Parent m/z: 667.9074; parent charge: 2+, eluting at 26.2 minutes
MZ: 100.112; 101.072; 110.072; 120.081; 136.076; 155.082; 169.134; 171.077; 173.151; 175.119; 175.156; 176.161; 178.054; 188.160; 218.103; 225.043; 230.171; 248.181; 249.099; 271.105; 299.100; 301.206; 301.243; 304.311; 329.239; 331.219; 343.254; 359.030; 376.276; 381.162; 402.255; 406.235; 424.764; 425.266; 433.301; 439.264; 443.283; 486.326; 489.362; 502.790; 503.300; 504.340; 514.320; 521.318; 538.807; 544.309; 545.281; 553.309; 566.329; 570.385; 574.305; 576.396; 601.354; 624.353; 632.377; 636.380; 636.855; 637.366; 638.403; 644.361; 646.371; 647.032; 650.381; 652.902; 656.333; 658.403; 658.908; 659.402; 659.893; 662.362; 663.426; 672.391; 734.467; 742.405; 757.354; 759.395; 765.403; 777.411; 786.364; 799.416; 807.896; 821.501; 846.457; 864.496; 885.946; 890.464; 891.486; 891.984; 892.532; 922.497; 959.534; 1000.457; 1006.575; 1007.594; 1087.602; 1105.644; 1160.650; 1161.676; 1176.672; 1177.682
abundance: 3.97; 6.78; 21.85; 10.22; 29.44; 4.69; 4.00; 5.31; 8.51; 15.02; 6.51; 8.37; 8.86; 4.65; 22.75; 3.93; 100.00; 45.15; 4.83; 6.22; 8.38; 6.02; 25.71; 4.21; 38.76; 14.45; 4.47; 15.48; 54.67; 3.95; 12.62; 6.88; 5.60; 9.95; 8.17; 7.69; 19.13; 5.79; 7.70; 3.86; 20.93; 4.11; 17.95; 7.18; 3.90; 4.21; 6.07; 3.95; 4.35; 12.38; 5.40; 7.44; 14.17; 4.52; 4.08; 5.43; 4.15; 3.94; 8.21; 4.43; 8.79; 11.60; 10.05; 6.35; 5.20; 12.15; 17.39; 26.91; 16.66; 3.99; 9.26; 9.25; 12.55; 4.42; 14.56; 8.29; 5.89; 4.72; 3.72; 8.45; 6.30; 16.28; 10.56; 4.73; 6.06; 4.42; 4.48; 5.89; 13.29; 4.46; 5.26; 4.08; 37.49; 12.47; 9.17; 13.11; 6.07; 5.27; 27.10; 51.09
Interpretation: [TMT6plex]-VNASASSLK[TMT6plex]
Confidence: 99%
Could also be: none
Mass error: +2.3 ppm; Matched intensity: 39%; Bond coverage: 8 of 8; From protein: Fascin (Fscn1, P85845); Taxon: Rattus norvegicus; Precursor neutral mass: 1333.800 Da
Assigned peaks:
376.276  y1
489.362  y2
576.396  y3
663.426  y4
734.467  y5
821.501  y6
892.532  y7
1006.575  y8
329.239  b1
443.283  b2
514.320  b3
601.354  b4
672.391  b5
846.457  b7
959.534  b8
425.266  b2-H2O
742.405  b6-NH3
301.243  a1
486.326  a3
658.908  prec-H2O²⁺
659.402  prec-NH3²⁺
230.171  tag ion

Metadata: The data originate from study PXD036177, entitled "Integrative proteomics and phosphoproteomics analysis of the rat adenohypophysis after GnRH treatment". The material is from Rattus norvegicus. Sample conditions: material: adenohypophysis; multiplexed conditions: negative control and GnRH (gonadorelin) treated. Digestion enzyme: trypsin. Note that the data were acquired on Q Exactive HF with HCD fragmentation.